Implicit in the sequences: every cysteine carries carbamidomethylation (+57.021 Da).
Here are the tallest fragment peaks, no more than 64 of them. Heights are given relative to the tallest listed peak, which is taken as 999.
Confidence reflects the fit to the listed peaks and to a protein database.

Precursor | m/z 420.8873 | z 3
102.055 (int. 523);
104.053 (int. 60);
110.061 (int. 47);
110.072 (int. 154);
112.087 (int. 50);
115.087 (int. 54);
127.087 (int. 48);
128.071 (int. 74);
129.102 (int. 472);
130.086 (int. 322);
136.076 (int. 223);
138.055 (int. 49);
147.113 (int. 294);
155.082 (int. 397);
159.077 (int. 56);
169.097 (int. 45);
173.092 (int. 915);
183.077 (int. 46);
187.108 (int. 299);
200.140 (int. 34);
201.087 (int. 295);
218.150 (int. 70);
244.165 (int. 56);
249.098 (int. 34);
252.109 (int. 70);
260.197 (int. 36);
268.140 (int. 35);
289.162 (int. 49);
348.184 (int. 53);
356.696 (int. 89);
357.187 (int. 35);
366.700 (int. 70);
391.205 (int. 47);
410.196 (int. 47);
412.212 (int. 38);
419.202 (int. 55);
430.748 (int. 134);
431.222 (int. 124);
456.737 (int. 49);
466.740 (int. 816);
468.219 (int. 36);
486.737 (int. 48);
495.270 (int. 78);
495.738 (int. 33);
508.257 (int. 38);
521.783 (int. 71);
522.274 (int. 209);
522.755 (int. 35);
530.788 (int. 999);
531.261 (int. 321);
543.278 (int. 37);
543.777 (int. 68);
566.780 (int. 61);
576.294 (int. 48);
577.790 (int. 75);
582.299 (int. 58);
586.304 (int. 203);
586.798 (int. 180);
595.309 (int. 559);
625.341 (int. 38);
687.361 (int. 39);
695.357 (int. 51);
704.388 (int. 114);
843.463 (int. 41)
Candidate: AEAERAQRMAK, 0.99
Chemical formula: C50H89N19O17S
Explained intensity: 59%
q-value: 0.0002
Organism: Mus musculus
Residues whose order the peaks leave open: A6-R8
Peaks accounted for:
  530.788 y9 2+
  173.092 a2
  595.309 y10 2+
  102.055 immonium E
  129.102 y1-H2O
  130.086 y1-NH3
  201.087 b2
  147.113 y1
  522.274 y9-NH3 2+
  586.304 y10-H2O 2+
  586.798 y10-NH3 2+
  430.748 y7 2+
  704.388 y6
  495.270 y8 2+
  521.783 y9-H2O 2+
  218.150 y2
  104.053 immonium M
  112.087 immonium R-NH3
  456.737 b8 2+
  183.077 b2-H2O
  843.463 y7-NH3
  687.361 y6-NH3
  357.187 int(AER)
  200.140 y2-H2O

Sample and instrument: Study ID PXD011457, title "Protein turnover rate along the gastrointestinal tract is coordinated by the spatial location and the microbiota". Sample origin: Mus musculus. The sample: treatment: germ-free. Proteolysis was carried out with trypsin. Fragmented using HCD.